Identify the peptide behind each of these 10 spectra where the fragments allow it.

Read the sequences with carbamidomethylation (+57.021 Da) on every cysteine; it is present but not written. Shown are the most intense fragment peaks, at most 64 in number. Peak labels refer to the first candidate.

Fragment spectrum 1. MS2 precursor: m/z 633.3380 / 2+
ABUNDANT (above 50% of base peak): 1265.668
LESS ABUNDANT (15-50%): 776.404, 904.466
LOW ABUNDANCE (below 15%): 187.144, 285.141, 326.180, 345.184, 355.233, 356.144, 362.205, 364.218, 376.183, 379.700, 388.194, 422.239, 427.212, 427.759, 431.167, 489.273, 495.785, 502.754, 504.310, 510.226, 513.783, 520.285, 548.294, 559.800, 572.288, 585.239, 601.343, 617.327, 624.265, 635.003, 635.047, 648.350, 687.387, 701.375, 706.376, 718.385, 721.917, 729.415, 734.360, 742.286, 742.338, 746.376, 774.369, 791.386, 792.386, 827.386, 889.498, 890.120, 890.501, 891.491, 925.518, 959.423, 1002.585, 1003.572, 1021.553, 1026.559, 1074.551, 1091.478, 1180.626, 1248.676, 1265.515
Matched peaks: b2 (362.205) | a3 (520.285) | y8²⁺ (559.800) | y6 (718.385) | b4 (734.360) | b5 (791.386) | b6 (904.466) | p (1265.668)
Possible sequences: {"FK[hydroxyisobutyryl]WWGLQSK": "90%"}
PTMs: hydroxyisobutyrylation on K2; Chemical formula: C63H88N14O14; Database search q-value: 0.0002

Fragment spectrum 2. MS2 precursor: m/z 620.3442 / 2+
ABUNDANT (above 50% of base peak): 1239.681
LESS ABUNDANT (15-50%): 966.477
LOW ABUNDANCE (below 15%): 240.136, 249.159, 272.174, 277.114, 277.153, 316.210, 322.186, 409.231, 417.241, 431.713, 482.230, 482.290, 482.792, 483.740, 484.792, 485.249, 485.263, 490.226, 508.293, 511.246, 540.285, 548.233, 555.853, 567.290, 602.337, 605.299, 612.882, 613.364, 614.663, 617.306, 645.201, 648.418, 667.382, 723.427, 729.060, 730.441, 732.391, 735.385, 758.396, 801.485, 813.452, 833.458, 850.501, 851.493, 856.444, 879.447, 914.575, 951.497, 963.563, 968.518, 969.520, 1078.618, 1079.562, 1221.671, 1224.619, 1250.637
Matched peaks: y2 (272.174) | b2 (277.114) | y3 (409.231) | y6-NH3²⁺ (417.241) | y7²⁺ (482.290) | y4 (508.293) | b5 (732.391) | b6-H2O (813.452) | y6-NH3 (833.458) | y6 (850.501) | b7-NH3 (951.497) | y7 (963.563) | b7 (968.518) | p (1239.681)
Possible sequences: {"EFLQK[hydroxyisobutyryl]VHPR": "30%"}

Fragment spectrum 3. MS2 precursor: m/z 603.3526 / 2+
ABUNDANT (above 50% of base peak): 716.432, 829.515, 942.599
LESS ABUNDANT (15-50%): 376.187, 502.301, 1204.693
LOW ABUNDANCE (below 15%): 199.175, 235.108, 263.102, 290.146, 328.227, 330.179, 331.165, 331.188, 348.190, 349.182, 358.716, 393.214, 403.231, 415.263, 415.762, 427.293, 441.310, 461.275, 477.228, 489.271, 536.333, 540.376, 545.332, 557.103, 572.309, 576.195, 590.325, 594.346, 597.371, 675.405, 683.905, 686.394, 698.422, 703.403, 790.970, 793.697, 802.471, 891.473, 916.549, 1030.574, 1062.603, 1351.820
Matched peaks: -
Possible sequences: unknown

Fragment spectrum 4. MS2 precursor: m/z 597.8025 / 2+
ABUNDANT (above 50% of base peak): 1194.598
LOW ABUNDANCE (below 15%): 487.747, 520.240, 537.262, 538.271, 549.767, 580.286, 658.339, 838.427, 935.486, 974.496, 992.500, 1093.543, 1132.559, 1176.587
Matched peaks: y8-H2O²⁺ (487.747) | y4-NH3 (520.240) | y4 (537.262) | y9-H2O²⁺ (538.271) | b6 (658.339) | y6 (838.427) | y7 (935.486) | y8-H2O (974.496) | y8 (992.500) | y9 (1093.543) | p (1194.598)
Possible sequences: {"TTGPSK[hydroxyisobutyryl]QFDK": "90%"}
PTMs: hydroxyisobutyrylation on K6; Chemical formula: C52H83N13O19; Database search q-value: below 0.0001

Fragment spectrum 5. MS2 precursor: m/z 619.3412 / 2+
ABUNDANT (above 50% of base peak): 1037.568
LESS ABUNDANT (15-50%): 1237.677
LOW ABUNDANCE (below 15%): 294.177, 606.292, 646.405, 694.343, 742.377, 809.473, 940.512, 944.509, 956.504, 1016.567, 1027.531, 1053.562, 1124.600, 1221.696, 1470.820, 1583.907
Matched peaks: y2 (294.177) | y6 (742.377) | b8 (944.509) | y7 (956.504) | y8 (1027.531) | y9 (1124.600) | p (1237.677)
Possible sequences: {"LPAK[hydroxyisobutyryl]AVYDFK": "40%"}

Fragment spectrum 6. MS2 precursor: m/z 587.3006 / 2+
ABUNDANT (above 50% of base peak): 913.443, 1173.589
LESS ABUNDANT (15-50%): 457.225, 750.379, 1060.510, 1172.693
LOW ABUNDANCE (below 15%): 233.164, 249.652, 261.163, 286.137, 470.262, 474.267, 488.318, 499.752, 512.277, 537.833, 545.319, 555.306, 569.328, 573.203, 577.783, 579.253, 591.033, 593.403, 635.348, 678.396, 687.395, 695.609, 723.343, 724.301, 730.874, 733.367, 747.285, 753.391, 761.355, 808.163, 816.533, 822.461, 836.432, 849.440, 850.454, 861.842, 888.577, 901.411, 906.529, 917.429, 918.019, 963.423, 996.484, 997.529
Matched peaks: a2 (233.164) | y6²⁺ (457.225) | y3 (488.318) | int. FYDM[Oxidation] (573.203) | y4 (635.348) | y5 (750.379) | y6-CH4SO (849.440) | y6 (913.443) | y7 (1060.510) | p (1173.589)
Possible sequences: {"IFYDM[Oxidation]K[hydroxyisobutyryl]VR": "90%"}
PTMs: oxidation on M5 and hydroxyisobutyrylation on K6; Chemical formula: C54H84N12O15S; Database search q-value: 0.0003

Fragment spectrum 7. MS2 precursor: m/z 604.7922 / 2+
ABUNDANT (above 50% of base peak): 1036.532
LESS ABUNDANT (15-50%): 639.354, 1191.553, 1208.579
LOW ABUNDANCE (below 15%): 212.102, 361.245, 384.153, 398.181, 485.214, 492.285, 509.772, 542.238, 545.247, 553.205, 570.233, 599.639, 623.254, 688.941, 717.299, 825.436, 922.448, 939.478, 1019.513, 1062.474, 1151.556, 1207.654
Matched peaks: int. PN (212.102) | y2 (361.245) | b4 (384.153) | int. PNW (398.181) | y3 (492.285) | a5 (542.238) | b5-NH3 (553.205) | b5 (570.233) | y4 (639.354) | b6 (717.299) | y5 (825.436) | y6-NH3 (922.448) | y6 (939.478) | y7-NH3 (1019.513) | y7 (1036.532) | b8 (1062.474) | y8 (1151.556) | p (1208.579)
Possible sequences: {"GDPNWFMK[hydroxyisobutyryl]K": "90%"}
PTMs: hydroxyisobutyrylation on K8; Chemical formula: C56H81N13O15S; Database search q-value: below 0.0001

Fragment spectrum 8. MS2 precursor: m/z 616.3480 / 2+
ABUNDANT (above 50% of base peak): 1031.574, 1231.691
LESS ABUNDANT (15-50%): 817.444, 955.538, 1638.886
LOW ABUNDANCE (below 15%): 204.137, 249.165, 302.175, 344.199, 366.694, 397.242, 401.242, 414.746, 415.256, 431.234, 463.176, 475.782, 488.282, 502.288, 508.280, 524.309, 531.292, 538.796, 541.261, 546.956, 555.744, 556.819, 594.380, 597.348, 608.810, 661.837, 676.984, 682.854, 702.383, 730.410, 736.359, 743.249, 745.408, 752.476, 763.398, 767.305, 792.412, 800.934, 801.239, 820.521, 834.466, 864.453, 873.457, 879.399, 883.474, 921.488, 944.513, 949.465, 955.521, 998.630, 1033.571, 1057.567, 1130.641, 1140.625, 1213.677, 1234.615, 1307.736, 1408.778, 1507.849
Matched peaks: b3-H2O (397.242) | int. VK[hydroxyisobutyryl]S (401.242) | b3 (415.256) | y4 (488.282) | b4 (502.288) | y9-H2O²⁺ (556.819) | y6 (730.410) | y7 (817.444) | b7 (873.457) | y8 (1031.574) | y9 (1130.641) | p (1231.691)
Possible sequences: {"TVK[hydroxyisobutyryl]SLEEALR": "90%"}
PTMs: hydroxyisobutyrylation on K3; Chemical formula: C53H94N14O19; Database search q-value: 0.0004

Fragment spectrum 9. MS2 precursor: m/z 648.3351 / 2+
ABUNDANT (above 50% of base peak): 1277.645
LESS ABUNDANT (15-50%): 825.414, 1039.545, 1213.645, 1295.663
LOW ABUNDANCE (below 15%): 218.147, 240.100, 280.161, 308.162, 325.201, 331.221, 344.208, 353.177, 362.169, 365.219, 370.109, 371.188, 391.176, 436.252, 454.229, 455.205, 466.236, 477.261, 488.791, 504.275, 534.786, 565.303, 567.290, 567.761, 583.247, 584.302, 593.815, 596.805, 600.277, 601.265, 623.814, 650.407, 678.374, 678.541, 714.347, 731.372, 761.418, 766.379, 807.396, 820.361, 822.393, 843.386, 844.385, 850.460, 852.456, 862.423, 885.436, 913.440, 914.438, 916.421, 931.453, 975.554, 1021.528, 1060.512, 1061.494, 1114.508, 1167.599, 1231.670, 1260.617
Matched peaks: y2 (218.147) | b2-NH3 (240.100) | y3 (365.219) | y4 (436.252) | b3-NH3 (454.229) | b7²⁺ (466.236) | y5 (565.303) | y9²⁺ (584.302) | b4-H2O (600.277) | b4-NH3 (601.265) | y6 (678.374) | b5-NH3 (714.347) | b5 (731.372) | y7-CH4SO (761.418) | y7-H2O (807.396) | y7 (825.414) | b6-NH3 (843.386) | b7-H2O (913.440) | b7-NH3 (914.438) | b7 (931.453) | y8-H2O (1021.528) | y8 (1039.545) | b8-H2O (1060.512) | b8-NH3 (1061.494) | y9 (1167.599) | p (1295.663)
Possible sequences: {"QQK[hydroxyisobutyryl]M[Oxidation]LEAFAK": "90%"}
PTMs: hydroxyisobutyrylation on K3 and oxidation on M4; Chemical formula: C57H94N14O18S; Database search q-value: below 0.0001

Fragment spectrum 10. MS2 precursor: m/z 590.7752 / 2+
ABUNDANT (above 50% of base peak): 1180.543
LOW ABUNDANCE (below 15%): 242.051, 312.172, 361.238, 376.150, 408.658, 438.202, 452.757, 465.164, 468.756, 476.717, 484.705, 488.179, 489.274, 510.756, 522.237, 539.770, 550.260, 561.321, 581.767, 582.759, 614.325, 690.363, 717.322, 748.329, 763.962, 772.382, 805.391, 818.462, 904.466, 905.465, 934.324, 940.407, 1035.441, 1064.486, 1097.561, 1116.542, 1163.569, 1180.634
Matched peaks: y2 (361.238) | b3 (376.150) | y4 (561.321) | p-H2O²⁺ (581.767) | y5 (690.363) | y6 (805.391) | y7 (904.466)
Possible sequences: {"M[Oxidation]EVDEAEK[hydroxyisobutyryl]K": "70%", "M[Oxidation]EVDEAEKK[hydroxyisobutyryl]": "20%"}
The peaks do not settle the modification site.

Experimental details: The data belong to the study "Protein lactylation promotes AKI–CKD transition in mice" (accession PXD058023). Taxonomy: Mus musculus. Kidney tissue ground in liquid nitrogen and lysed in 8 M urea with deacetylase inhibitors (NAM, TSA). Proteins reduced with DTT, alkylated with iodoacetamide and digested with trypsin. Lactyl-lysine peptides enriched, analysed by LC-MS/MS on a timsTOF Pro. The enzyme used for digestion was trypsin. MS instrument: timsTOF Pro. The peak lists were processed by MaxQuant, which moves fragments of known charge to their 1+ m/z.